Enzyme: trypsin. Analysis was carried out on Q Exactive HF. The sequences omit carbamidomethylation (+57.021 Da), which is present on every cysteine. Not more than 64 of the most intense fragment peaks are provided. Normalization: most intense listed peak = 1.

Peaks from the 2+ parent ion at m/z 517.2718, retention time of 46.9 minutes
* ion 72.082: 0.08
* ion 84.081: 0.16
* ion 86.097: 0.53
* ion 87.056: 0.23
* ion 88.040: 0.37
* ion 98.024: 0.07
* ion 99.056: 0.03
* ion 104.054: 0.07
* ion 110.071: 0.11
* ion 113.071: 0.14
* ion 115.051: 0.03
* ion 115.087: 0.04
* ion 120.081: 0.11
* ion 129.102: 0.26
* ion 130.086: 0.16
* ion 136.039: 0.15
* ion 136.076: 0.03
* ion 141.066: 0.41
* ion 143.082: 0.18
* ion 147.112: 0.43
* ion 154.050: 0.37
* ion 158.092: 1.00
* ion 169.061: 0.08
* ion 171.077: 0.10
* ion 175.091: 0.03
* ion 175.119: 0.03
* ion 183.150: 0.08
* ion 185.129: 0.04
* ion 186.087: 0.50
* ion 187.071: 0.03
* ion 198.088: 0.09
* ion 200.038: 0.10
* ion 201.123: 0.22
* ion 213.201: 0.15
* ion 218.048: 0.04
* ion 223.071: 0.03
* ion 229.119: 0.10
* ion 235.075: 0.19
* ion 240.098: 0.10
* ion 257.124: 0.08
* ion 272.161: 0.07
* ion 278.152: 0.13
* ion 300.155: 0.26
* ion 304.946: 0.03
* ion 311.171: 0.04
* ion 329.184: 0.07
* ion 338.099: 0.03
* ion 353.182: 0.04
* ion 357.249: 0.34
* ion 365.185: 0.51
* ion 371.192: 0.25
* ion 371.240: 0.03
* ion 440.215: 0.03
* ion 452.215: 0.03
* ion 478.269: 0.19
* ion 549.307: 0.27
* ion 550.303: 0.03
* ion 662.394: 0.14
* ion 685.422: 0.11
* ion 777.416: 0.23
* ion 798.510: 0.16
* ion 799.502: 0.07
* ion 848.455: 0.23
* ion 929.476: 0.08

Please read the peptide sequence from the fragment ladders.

Precursor m/z = 517.2718, charge = 2+, neutral mass = 1032.529 Da.

y ions, from the C-terminus, starting at water plus a proton (19.018):
y1 147.112: +128.094 = K
y2 278.152: +131.040 = M
y3 365.185: +87.033 = S
y4 478.269: +113.084 = L/I
y5 549.307: +71.038 = A
y6 662.394: +113.087 = L/I
y7 777.416: +115.022 = D
y8 848.455: +71.039 = A
What remains between the final y ion and the whole peptide (MH+)? 185.08 = maybe A + N, or G + Q; order not shown

Series: b; read from: N-terminus; start: a proton (1.007):
b2 186.087: +185.080 = maybe A + N, or G + Q; order not shown
b3 257.124: +71.037 = A

Result: <gap 185.080>ADLALSMK, incomplete where a mass is shown. Read L as L or I.

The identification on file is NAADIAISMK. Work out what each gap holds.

185.080 = NA (calculated 185.080)
Total: 1032.527 Da calculated, 1032.529 Da from the precursor.

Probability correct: 99%
Peaks accounted for: a2 158.092 | L/I immonium 86.097 | y3 365.185 | b2 186.087 | y1 147.112 | D immonium 88.040 | y5 549.307 | y1-H2O 129.102 | int ADI 300.155 | int AADI 371.192 | a1 87.056 | y8 848.455 | y7 777.416 | int IS 201.123 | y4 478.269 | int AA 143.082 | y1-NH3 130.086 | K-NH3 immonium 84.081 | y6 662.394 | y2 278.152 | int DI 229.119 | b3-NH3 240.098 | b3 257.124 | b2-NH3 169.061 | int AIS 272.161 | M immonium 104.054 | int IA 185.129 | int AA-CO 115.087 | int AD 187.071